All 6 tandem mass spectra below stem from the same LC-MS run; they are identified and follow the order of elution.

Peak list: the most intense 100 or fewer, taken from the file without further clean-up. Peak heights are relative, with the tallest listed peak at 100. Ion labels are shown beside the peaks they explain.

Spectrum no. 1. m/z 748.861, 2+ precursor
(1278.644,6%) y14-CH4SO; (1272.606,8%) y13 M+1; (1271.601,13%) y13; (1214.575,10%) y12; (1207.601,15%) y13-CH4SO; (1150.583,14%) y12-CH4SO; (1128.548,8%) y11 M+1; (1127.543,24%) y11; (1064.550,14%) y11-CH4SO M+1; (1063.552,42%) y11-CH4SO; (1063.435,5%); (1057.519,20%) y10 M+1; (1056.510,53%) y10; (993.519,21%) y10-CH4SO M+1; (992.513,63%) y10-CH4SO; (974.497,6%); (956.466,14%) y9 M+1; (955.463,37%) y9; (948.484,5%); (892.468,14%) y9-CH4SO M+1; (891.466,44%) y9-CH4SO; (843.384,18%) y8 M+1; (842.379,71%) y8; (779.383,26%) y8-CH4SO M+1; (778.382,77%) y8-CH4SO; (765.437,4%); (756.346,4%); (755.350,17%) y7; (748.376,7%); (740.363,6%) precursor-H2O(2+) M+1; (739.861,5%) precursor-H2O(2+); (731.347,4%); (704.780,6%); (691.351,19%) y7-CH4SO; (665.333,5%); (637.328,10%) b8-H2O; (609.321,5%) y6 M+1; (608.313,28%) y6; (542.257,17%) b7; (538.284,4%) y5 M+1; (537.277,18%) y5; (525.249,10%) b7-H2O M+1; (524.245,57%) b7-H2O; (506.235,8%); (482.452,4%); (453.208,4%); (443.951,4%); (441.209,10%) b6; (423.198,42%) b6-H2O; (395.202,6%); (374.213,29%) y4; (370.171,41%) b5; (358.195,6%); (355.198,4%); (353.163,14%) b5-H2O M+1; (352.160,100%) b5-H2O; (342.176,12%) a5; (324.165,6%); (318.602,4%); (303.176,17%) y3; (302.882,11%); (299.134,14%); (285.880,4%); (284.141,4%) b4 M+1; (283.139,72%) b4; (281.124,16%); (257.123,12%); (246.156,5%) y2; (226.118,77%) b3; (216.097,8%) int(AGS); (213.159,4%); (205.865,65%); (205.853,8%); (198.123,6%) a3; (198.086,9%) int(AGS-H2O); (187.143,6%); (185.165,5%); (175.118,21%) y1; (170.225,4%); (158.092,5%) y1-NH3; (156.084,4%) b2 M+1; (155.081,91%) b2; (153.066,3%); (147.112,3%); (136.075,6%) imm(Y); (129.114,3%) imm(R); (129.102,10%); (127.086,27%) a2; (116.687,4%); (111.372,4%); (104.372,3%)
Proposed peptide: [+26.0157]-AGAGSATLSM[+15.9949]AYAGAR, very likely, 90%

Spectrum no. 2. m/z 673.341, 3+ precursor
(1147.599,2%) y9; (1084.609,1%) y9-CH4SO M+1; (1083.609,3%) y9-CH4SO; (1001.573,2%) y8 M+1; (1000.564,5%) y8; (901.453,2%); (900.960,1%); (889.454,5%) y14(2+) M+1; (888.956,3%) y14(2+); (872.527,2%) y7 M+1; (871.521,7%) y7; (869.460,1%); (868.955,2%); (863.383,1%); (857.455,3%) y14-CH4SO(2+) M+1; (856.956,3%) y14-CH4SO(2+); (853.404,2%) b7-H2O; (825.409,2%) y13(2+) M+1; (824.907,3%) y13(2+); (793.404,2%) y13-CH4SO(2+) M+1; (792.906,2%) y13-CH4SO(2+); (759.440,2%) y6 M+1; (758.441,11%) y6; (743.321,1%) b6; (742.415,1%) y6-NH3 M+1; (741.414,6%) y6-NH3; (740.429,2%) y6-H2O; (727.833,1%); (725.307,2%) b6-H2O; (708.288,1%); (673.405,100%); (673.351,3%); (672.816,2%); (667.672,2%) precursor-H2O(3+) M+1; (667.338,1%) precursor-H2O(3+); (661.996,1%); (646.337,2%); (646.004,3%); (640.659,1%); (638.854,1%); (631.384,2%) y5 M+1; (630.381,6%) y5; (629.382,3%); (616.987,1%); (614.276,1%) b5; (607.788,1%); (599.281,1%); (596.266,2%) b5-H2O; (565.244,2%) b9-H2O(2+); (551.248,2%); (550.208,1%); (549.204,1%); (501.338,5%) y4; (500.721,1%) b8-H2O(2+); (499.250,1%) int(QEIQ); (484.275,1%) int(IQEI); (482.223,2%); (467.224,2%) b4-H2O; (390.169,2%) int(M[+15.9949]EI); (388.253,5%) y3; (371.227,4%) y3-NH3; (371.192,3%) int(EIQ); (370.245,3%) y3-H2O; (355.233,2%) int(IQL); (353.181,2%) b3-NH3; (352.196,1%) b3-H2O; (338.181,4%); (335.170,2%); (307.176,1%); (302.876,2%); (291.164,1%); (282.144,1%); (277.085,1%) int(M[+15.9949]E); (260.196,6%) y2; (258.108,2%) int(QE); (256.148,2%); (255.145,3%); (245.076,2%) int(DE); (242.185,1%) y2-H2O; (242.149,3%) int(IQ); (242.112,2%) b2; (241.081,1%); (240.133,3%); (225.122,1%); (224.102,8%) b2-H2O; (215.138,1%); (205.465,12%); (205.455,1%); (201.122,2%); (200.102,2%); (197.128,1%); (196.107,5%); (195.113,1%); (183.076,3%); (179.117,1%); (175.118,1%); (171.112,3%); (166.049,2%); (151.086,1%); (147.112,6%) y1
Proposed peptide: [+42.0106]-AQKDEEKM[+15.9949]EIQEIQLK, very likely, 85%

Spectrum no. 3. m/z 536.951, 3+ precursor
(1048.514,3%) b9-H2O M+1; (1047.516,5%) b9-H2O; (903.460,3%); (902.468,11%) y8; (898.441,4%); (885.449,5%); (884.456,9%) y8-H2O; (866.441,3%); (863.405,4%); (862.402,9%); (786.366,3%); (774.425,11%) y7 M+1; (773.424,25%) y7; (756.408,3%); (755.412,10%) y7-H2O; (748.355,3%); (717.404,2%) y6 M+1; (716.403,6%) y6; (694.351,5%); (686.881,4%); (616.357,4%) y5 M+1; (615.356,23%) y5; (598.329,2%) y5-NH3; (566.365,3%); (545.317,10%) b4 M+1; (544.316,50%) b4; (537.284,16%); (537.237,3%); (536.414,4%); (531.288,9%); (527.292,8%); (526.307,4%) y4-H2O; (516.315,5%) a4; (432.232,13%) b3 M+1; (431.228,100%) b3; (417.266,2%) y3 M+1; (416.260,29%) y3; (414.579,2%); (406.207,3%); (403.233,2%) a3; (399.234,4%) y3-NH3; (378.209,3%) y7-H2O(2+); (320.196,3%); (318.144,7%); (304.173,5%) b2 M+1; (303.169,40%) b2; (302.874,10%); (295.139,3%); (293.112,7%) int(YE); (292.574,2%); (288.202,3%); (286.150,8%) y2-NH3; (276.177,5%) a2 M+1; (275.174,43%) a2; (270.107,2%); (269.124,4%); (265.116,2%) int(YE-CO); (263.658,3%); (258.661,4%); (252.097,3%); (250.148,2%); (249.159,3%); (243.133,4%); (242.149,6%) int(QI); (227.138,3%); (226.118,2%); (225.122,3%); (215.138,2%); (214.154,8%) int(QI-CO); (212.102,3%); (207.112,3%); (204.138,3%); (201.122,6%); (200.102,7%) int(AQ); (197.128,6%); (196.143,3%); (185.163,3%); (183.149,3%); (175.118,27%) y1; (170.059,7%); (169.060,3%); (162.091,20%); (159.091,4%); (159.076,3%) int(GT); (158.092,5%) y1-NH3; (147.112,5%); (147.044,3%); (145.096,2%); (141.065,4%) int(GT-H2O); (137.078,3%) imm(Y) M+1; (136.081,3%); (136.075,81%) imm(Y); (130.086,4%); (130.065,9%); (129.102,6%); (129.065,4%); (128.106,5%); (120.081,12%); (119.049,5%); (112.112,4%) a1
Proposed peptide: [+26.0157]-IYQIYEGTAQIQR, very likely, 90%

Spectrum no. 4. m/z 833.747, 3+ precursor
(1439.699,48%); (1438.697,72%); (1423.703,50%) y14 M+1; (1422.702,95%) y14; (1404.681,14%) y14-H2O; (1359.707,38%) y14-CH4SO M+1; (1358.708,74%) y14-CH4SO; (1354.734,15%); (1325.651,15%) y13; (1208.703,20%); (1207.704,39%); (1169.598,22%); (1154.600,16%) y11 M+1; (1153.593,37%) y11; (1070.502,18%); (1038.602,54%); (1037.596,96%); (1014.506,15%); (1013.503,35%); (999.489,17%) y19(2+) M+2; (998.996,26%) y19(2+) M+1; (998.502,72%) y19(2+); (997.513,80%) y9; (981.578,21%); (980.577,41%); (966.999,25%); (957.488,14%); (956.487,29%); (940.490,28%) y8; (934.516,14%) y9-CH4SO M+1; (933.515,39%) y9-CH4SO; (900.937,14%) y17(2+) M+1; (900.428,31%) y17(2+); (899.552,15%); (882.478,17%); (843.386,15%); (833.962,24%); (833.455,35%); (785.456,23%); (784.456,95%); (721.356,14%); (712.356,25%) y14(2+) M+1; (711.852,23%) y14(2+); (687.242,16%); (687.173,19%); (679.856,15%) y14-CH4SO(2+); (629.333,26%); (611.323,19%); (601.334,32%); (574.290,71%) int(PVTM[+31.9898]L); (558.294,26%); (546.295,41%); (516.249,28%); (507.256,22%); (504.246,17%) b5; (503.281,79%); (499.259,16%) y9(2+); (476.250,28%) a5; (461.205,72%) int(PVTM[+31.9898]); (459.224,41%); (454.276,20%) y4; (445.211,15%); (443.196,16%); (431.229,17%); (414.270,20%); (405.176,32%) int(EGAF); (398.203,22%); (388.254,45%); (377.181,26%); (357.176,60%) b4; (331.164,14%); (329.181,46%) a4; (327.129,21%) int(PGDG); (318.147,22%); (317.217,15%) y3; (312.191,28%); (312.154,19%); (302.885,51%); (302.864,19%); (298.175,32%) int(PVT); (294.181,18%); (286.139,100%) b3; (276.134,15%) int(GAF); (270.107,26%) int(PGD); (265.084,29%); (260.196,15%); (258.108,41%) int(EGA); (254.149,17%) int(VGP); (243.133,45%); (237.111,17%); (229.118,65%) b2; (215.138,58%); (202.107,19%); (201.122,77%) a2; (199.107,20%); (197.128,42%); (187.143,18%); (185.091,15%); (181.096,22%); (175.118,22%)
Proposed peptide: VEGAFPVTM[+31.9898]LPGDGVGPELM[+15.9949]HAVK, very likely, 85%

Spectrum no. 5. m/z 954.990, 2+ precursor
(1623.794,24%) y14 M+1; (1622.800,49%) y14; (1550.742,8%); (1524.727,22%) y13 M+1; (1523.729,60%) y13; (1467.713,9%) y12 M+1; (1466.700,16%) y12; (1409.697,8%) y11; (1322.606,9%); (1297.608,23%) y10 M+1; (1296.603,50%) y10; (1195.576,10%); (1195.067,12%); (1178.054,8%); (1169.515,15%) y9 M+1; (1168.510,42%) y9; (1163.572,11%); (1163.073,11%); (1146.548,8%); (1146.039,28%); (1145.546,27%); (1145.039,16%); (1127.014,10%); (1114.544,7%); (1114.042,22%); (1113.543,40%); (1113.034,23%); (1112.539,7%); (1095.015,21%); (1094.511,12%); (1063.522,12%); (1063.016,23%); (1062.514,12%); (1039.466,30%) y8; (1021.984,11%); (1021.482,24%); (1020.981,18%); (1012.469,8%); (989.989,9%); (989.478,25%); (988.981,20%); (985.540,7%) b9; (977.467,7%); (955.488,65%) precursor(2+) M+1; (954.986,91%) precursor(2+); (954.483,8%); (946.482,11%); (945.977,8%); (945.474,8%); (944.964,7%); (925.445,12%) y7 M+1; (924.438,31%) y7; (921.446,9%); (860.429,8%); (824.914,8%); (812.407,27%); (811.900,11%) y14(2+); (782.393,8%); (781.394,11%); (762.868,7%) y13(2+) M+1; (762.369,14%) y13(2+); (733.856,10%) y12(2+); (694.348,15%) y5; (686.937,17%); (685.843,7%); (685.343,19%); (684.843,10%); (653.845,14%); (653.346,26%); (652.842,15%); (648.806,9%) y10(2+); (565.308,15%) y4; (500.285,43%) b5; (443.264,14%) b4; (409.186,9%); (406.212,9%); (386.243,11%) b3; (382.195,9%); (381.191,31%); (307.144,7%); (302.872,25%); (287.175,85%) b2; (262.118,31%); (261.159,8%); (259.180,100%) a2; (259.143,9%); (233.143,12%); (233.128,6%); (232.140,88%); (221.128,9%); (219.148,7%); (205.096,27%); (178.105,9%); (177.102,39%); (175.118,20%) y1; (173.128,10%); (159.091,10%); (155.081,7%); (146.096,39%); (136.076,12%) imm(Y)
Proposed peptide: [+26.0157]-IFVGGIKEDTEEYNLR, very likely, 85%

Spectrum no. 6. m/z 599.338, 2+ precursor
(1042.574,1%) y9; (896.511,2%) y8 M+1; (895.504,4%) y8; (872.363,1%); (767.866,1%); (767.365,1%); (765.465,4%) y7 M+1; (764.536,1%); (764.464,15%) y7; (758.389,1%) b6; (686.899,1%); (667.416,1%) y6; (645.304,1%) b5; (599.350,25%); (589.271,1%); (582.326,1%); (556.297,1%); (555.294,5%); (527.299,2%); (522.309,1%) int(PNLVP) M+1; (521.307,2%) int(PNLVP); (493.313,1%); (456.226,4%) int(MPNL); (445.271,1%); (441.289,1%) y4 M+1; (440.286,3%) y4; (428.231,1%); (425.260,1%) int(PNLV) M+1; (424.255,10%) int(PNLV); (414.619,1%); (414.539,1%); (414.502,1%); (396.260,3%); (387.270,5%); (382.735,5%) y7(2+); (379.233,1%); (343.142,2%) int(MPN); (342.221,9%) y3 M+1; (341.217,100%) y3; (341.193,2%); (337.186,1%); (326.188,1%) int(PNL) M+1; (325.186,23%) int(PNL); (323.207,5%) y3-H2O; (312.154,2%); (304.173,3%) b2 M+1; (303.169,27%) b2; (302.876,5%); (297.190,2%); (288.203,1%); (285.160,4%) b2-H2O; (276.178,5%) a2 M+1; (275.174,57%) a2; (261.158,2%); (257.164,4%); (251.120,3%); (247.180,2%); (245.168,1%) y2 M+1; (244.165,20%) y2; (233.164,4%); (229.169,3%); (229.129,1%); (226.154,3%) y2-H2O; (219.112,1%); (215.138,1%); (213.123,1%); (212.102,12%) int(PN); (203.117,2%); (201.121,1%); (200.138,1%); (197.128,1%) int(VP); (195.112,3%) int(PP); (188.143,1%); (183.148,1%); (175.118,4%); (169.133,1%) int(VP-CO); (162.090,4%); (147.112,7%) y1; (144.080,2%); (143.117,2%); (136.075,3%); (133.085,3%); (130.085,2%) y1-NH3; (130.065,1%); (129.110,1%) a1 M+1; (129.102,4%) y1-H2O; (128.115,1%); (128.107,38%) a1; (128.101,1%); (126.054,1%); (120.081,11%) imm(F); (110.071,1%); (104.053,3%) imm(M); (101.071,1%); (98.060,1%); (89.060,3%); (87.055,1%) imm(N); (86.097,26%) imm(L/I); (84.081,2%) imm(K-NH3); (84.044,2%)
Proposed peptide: [+42.0106]-LFMPNLVPPK, very likely, 85%

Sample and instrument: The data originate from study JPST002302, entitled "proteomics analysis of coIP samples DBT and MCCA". The sample was obtained from Mus musculus. Sample details: genotype: wild type; treatment: anti-MCCA antibody pull-down. For digestion, trypsin was used. Data were collected with HCD fragmentation on Q Exactive.